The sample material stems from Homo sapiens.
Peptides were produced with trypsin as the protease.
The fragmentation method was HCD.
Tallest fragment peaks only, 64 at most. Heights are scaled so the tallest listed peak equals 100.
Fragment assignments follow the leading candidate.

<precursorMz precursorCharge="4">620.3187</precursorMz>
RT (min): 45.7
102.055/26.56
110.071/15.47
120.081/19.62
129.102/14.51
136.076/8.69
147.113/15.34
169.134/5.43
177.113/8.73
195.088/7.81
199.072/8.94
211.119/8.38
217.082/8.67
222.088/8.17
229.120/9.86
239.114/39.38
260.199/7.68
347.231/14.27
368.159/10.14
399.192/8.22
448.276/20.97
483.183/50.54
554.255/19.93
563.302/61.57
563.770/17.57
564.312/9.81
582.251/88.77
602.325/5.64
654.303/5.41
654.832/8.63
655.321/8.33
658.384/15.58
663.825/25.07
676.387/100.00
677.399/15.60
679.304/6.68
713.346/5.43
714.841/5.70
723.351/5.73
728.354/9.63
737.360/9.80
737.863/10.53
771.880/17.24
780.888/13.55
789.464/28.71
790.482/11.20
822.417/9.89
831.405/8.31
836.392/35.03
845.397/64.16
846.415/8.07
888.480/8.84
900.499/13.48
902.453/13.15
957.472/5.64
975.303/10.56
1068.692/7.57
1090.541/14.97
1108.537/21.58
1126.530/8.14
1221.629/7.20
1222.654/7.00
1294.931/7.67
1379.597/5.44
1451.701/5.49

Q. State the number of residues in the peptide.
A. It contains 23 residues.

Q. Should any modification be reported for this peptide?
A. Negative.

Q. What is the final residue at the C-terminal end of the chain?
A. Lysine [K].

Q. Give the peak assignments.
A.
immonium E	102.055
immonium H	110.071
immonium F	120.081
y1-H2O	129.102
y1	147.113
int GH	195.088
int SE-H2O	199.072
a2	211.119
int SE	217.082
int LD	229.120
b2	239.114
y2	260.199
y3	347.231
b3	368.159
y4	448.276
b4	483.183
a5	554.255
y5	563.302
b11^2	563.770
b5	582.251
y6-H2O	658.384
b13^2	663.825
y6	676.387
b6	679.304
b14-H2O^2	728.354
b14^2	737.360
b14^2 isotope	737.863
y7	789.464
b16-H2O^2	836.392
b16^2	845.397
y8-H2O	900.499
b11	1126.530
y11-H2O	1221.629

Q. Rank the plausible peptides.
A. THEDVPGPVGHLSFSEILDTSLK
Posterior probability: 99%